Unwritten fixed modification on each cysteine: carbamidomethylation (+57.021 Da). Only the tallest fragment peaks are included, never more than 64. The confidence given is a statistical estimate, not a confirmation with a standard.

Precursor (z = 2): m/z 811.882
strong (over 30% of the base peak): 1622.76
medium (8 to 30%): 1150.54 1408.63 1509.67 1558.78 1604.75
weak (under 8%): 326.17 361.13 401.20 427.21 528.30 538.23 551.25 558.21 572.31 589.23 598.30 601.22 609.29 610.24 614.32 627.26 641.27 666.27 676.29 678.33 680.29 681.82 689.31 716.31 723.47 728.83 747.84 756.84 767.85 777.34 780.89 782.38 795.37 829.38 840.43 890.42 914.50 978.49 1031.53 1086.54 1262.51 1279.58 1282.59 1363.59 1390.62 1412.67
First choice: LTEEGDALKEEM[+15.9949]NK 0.99
Theoretical neutral mass: 1621.7505 Da | Matched intensity: 65% | Cleavages seen: 10 of 13 | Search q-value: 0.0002 | Species: Mus musculus | Stretches of unproven order: G5-D6, E11-M12, N13-K14
Ion assignments: p+ (1622.76); y12+ (1408.63); y13+ (1509.67); y10+ (1150.54); y11+ (1279.58); y12-H2O+ (1390.62); y8+ (978.49); y5+ (666.27); y6-NH3+ (777.34); b10+ (1086.54); b3-H2O+ (326.17); b7+ (716.31); b12++ (681.82); b8+ (829.38); b6-H2O+ (627.26); y7-NH3+ (890.42); y8-CH4SO+ (914.50)

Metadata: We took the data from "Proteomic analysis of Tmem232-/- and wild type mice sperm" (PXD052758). The biological source of the sample is Mus musculus. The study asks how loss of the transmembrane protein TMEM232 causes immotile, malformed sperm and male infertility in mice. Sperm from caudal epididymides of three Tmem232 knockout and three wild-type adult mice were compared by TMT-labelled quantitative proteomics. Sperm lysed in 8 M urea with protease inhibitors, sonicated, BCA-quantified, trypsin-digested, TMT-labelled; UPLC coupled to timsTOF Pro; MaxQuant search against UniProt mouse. Recorded for this sample: material: sperm from caudal epididymis; time: 8 weeks old; multiplexed genotypes: Tmem232 knockout and wild type. Cleaved with trypsin. MS instrument: timsTOF Pro. Charge deconvolution was applied to those fragments whose charge was readable.